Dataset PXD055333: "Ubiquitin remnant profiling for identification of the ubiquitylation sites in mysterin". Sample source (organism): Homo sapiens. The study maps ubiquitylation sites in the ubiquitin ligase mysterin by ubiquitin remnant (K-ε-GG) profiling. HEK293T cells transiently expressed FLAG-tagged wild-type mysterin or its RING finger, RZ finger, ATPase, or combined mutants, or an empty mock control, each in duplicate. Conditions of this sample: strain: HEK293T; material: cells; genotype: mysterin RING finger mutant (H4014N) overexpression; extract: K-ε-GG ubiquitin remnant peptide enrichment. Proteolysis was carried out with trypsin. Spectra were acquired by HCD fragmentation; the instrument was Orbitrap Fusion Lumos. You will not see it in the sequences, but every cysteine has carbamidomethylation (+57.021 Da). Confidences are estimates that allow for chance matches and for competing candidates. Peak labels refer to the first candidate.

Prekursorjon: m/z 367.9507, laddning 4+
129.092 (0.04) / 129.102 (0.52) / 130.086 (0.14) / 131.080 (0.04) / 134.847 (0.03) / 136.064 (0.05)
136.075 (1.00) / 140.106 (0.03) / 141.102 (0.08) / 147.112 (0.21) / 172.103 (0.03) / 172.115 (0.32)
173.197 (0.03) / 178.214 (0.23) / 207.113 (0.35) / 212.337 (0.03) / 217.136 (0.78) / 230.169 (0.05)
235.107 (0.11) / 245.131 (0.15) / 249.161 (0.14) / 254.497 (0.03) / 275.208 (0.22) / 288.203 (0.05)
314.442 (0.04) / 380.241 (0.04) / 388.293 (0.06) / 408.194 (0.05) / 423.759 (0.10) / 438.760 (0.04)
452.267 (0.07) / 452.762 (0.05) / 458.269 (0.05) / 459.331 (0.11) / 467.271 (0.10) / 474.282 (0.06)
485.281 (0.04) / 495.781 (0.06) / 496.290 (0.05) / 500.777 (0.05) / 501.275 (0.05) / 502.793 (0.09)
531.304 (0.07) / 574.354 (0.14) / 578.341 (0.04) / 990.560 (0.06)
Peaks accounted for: 136.08 Imm-Y | 217.14 a_2 | 129.10 y_1-H2O | 207.11 YA-CO internal | 275.21 y_2 | 147.11 y_1 | 245.13 b_2 | 130.09 y_1-NH3 | 574.35 y_5 | 235.11 YA internal | 459.33 y_4 | 531.30 y_9 2+ | 452.27 y_7 2+ | 388.29 y_3 | 495.78 y_8 2+ | 990.56 y_8 | 408.19 b_3 | 230.17 y_4 2+
Leading candidate: MIYASSK[GG]DAIKK
Confidence: 99%
Monoisotopic mass: 1467.7755 Da | Precursor mass error: -1.3 ppm | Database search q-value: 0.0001 | Neutral mass: 1467.774 Da | Order not shown by the fragments: M1-I2, S6-K7